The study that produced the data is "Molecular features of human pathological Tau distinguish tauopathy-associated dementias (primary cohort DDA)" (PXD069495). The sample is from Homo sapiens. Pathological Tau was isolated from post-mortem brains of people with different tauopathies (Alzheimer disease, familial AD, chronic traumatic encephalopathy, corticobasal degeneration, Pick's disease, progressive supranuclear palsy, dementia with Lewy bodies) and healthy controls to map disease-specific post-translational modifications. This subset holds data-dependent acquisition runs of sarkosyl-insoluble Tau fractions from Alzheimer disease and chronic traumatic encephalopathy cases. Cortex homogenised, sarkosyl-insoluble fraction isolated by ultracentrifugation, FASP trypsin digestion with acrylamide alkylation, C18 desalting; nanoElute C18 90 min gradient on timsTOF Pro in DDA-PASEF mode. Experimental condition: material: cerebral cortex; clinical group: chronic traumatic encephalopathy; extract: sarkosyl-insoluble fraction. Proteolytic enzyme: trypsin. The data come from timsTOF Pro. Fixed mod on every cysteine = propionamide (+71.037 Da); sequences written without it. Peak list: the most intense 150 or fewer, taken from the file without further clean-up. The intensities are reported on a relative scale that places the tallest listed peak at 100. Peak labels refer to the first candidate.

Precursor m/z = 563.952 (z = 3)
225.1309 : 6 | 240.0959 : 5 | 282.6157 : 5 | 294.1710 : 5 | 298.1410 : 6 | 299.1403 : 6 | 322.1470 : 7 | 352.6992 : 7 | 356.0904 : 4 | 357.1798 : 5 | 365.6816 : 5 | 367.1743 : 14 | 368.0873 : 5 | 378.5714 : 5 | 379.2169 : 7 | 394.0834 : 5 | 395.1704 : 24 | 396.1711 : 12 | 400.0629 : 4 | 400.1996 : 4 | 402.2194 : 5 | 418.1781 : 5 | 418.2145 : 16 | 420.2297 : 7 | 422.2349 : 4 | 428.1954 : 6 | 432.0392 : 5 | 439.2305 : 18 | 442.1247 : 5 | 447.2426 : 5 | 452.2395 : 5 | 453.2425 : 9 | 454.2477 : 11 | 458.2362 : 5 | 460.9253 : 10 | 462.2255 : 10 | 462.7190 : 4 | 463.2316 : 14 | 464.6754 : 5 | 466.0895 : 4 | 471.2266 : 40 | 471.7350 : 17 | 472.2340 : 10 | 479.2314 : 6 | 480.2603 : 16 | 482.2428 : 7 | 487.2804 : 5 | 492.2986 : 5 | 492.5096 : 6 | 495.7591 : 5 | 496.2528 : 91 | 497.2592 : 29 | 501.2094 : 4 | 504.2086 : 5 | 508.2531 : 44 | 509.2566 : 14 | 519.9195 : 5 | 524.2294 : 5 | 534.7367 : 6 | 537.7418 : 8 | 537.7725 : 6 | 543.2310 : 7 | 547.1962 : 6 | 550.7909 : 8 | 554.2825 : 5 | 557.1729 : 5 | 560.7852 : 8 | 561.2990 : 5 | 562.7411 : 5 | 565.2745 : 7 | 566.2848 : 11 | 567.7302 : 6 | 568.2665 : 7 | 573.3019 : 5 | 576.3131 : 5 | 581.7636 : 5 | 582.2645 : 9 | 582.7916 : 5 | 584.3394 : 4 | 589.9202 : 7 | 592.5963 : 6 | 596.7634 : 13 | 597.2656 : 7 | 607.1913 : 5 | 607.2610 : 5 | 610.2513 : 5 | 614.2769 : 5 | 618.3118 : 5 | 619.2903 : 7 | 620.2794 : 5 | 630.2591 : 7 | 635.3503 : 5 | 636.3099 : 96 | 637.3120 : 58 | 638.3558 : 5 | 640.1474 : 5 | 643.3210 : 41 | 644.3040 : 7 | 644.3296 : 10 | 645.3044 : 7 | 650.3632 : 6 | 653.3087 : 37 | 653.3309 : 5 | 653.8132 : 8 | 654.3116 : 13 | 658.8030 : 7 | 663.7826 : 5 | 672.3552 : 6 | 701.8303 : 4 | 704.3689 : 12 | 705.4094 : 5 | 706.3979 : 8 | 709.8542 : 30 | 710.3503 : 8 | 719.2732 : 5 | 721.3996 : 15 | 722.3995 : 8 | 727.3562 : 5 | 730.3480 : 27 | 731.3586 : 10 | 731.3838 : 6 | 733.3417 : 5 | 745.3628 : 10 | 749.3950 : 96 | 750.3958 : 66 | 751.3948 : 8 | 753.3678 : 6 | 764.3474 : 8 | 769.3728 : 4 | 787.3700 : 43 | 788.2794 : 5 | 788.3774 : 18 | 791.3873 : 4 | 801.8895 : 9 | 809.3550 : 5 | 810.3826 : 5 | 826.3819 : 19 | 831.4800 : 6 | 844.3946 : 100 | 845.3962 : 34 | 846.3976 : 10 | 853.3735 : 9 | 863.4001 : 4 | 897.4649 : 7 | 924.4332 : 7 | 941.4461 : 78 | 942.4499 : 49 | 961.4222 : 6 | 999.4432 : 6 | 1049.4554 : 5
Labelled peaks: 844.39 [y8+] | 749.40 [b7+] | 636.31 [b6+] | 496.25 [y4+] | 941.45 [y9+] | 750.40 [b7+ isotope] | 637.31 [b6+ isotope] | 942.45 [y9+ isotope] | 508.25 [b5+] | 787.37 [y7+] | 643.32 [y5+] | 471.23 [y9++] | 845.40 [y8+ isotope] | 497.26 [y4+ isotope] | 730.35 [y6+] | 395.17 [b4+] | 826.38 [y8-H2O+] | 439.23 [y3+] | 788.38 [y7+ isotope] | 480.26 [a5+] | 721.40 [a7+] | 367.17 [a4+] | 509.26 [b5+ isotope] | 396.17 [b4+ isotope] | 462.23 [y9-H2O++] | 644.33 [y5+ isotope] | 846.40 [y8+ 2nd isotope] | 722.40 [a7+ isotope] | 751.39 [b7+ 2nd isotope] | 619.29 [b6-NH3+] | 924.43 [y9-NH3+] | 731.38 [b7-H2O+] | 479.23 [y4-NH3+] | 240.10 [b3-H2O+] | 452.24 [b9++] | 582.79 [y11-H2O++] | 365.68 [y6++] | 769.37 [y7-H2O+] | 462.72 [y9-NH3++]
Putative peptide: AGEHIQLPGGSFGYTR (0.99)
PTMs: none | Monoisotopic mass: 1688.8271 Da | Explained intensity: 60% | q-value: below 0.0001 | Protein: 4-trimethylaminobutyraldehyde dehydrogenase (ALDH9A1, P49189) | Location: 128-143 | Observed mass: 1688.834 Da